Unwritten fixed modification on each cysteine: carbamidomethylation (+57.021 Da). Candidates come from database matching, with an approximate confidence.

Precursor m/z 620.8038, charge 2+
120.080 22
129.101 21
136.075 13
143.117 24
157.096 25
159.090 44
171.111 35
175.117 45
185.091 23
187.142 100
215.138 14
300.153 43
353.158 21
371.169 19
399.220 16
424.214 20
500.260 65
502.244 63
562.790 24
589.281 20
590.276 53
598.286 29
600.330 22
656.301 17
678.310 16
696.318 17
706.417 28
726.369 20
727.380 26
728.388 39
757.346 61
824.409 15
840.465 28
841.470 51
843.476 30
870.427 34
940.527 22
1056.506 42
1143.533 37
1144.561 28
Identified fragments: 129.101 = y1-H2O, 136.075 = imm. Y, 157.096 = a2, 159.090 = imm. W, 185.091 = b2, 353.158 = b3-H2O, 371.169 = b3, 424.214 = y4, 656.301 = y6, 757.346 = y7, 870.427 = y8, 1056.506 = y9, 1143.533 = y10
Plausible peptides:
#1 PSWITTMYGGK - 0.99
Elemental formula: C57H85N13O16S; Theoretical neutral mass: 1239.5958 Da; Error: -2.2 ppm; Explained intensity: 30%; Bonds covered: 6 of 10; Source protein: Lysosomal Pro-X carboxypeptidase (PRCP, P42785); Protein positions: 404-414; Precursor neutral mass: 1239.593 Da

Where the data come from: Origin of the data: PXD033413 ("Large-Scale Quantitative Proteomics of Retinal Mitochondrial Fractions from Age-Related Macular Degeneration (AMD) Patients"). The origin of the sample is Homo sapiens. Conditions of this sample: material: retinal pigment epithelium, organelle-enriched fraction; clinical group: no AMD (Minnesota Grading System stage 1). Enzyme: trypsin. Instrument of acquisition: Orbitrap Fusion Lumos.